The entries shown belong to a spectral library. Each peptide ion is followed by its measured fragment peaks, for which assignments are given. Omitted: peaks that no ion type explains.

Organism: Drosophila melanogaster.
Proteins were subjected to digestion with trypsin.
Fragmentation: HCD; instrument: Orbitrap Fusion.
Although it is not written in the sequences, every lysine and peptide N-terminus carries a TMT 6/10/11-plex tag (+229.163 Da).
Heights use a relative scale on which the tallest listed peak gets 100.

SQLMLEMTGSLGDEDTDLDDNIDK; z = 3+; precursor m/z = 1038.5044
217.08 8 int. DT
230.17 98 whole tag
245.08 9 int. DE
317.20 9 b1
376.27 100 y1
445.26 28 b2
491.30 57 y2
530.35 11 a3
558.34 44 b3
604.39 18 y3
689.38 85 b4
718.43 25 y4
802.47 51 b5
833.45 31 y5
931.51 97 b6
948.48 30 y6
1061.57 17 y7
1062.55 35 b7
1163.60 11 b8
1176.59 12 y8
1220.62 8 b9
1277.64 7 y9
1289.64 13 b10-H2O
1307.65 14 b10
How sure: very strong, 99%

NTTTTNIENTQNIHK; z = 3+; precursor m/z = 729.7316
198.09 7 int. TN-H2O
216.10 16 int. TN
230.11 7 int. TQ
230.17 54 whole tag
243.11 5 int. QN
257.17 37 y2²⁺
313.71 4 y3²⁺
326.15 4 int. NTQ-H2O
344.16 6 int. NTQ
344.21 12 b1
376.28 80 y1
426.25 6 y5-NH3²⁺
445.26 12 b2
495.33 6 y2-H2O
513.34 100 y2
546.31 20 b3
626.42 18 y3
629.35 7 b4-H2O
647.36 24 b4
740.47 18 y4
748.41 20 b5
834.46 6 a6
844.44 6 b6-H2O
851.50 5 y5-NH3
862.45 55 b6
975.54 12 b7
1104.58 9 b8
How sure: very strong, 99%

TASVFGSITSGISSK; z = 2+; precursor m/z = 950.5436
230.17 100 whole tag
303.22 11 a1
331.22 28 b1
374.26 9 a2
376.28 33 y1
402.25 31 b2
461.29 12 a3
463.31 25 y2
471.28 10 b3-H2O
489.29 72 b3
550.34 50 y3
560.36 27 a4
570.34 12 b4-H2O
588.36 49 b4
663.42 9 y4
720.45 24 y5
735.42 30 b5
792.45 20 b6
807.48 28 y6
851.48 10 a7
861.47 10 b7-H2O
879.48 34 b7
908.53 41 y7
941.54 13 precursor-H2O²⁺
992.56 13 b8
1021.61 11 y8
1093.61 11 b9
1108.64 12 y9
1165.66 27 y10
1237.66 11 b11
1312.73 28 y11
How sure: very strong, 99%